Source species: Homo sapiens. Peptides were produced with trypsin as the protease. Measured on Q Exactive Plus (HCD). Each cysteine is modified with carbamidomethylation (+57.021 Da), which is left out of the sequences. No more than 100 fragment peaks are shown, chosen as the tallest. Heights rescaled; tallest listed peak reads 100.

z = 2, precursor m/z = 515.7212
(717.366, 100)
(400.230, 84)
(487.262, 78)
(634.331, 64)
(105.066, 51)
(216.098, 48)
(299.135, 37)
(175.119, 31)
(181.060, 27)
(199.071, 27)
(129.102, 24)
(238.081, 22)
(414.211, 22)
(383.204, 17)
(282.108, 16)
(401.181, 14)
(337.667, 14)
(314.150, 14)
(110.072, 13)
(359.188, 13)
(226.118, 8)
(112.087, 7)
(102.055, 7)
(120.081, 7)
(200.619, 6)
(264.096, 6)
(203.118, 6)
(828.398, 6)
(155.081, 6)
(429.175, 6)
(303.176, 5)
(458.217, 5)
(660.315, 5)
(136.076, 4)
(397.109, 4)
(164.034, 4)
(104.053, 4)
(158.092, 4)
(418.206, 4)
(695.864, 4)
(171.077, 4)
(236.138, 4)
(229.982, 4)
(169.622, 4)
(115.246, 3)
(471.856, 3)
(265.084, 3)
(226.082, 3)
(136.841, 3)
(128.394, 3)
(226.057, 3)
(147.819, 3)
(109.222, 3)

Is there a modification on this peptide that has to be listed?
Yes, the peptide is modified: phosphorylation on T3.

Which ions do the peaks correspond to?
[(175.119, "y1 +R"), (303.176, "y3 +GA"), (400.230, "y4 +P"), (200.619, "y4 2+"), (487.262, "y5 +S"), (634.331, "y6 +F"), (216.098, "b2 +SQ"), (397.109, "b3 +T[+79.9663]"), (158.092, "y1-NH3"), (383.204, "y4-NH3"), (717.366, "y7-H3PO4"), (359.188, "y7-H3PO4 2+"), (199.071, "b2-NH3"), (299.135, "b3-H3PO4"), (155.081, "int. PG"), (226.118, "int. PGA"), (112.087, "imm(R-NH3)"), (120.081, "imm(F)")]

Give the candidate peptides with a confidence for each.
{"SQT[+79.9663]FSPGAR": "99%"}

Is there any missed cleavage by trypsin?
Missed sites: 0.